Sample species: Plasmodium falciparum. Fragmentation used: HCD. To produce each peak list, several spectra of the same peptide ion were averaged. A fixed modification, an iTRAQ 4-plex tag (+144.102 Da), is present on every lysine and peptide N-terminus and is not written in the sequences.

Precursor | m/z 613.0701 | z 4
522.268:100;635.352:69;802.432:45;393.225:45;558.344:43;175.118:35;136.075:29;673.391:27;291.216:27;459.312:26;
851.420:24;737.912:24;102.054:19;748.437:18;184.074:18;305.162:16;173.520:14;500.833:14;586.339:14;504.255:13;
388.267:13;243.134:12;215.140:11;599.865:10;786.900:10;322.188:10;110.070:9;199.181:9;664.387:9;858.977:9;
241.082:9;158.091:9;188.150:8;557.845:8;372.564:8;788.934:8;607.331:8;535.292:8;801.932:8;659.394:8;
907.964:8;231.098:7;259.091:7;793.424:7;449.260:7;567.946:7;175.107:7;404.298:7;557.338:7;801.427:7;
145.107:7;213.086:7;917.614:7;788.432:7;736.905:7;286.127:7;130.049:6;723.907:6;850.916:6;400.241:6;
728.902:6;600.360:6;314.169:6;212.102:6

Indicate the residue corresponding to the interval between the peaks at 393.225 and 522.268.
Observed 129.043, residue mass 129.043, matched to glutamate (E).

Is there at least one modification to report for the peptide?
Yes, phosphorylation on T5.

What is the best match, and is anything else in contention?
1. KLKDT[+79.9663]DTEEELIEAFR: 98%

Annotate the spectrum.
175.118 = y1 | 322.188 = y2 | 393.225 = y3 | 522.268 = y4 | 635.352 = y5 | 748.437 = y6 | 917.614 = b4 | 459.312 = b4²⁺ | 607.331 = b6²⁺ | 786.900 = b9²⁺ | 851.420 = b10²⁺ | 567.946 = b10³⁺ | 907.964 = b11²⁺ | 158.091 = y1-NH3 | 305.162 = y2-NH3 | 504.255 = y4-H2O | 500.833 = b5-H3PO4²⁺ | 558.344 = b6-H3PO4²⁺ | 673.391 = b8-H3PO4²⁺ | 737.912 = b9-H3PO4²⁺ | 802.432 = b10-H3PO4²⁺ | 858.977 = b11-H3PO4²⁺ | 213.086 = int(TE-H2O) | 215.140 = int(EL-CO) | 231.098 = int(TE) | 241.082 = int(EE-H2O) | 243.134 = int(EL) | 259.091 = int(EE) | 314.169 = int(IEA) | 102.054 = imm. E | 145.107 = cleaved tag

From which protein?
Calmodulin (CAM, P62203), residues 76 to 91.

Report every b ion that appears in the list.
b4, b6, b9, b10 and b11.

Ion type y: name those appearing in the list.
y1, y2, y3, y4, y5 and y6.

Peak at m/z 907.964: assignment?
The peak at m/z 907.964 is assigned to b11²⁺, which represents the first 11 residues (KLKDTDTEEEL), charge 2+.